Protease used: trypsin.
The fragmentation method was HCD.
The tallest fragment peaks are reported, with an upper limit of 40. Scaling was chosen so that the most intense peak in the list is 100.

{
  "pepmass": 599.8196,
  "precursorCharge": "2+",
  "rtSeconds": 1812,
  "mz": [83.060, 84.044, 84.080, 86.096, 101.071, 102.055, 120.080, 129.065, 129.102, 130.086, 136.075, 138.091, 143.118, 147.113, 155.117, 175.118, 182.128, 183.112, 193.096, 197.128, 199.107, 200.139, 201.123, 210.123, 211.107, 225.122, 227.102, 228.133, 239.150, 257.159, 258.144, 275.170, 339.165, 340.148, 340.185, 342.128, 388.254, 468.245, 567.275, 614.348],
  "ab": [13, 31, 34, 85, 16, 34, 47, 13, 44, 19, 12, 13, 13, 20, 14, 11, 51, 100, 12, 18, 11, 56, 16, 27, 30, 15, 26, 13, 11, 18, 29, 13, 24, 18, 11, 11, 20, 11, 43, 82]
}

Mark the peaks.
86.10,L/I immonium
614.35,y5+
200.14,a2+
129.10,y1-H2O+
567.28,b5-H2O+
102.06,E immonium
84.08,K-NH3 immonium
84.04,E-H2O immonium
211.11,b2-NH3+
258.14,y2-NH3+
210.12,b2-H2O+
227.10,int PE
339.17,b3-H2O+
147.11,y1+
388.25,y3+
130.09,y1-NH3+
340.15,b3-NH3+
257.16,y2-H2O+
101.07,a1+
228.13,b2+
275.17,y2+
199.11,int PE-CO
468.25,int PEIQ
342.13,int DPE
340.19,int PEI

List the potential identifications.
1. QVEIDPEIQK (prob. 99%)

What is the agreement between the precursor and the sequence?
m/z (calc) = 599.8193; error = +0.4 ppm.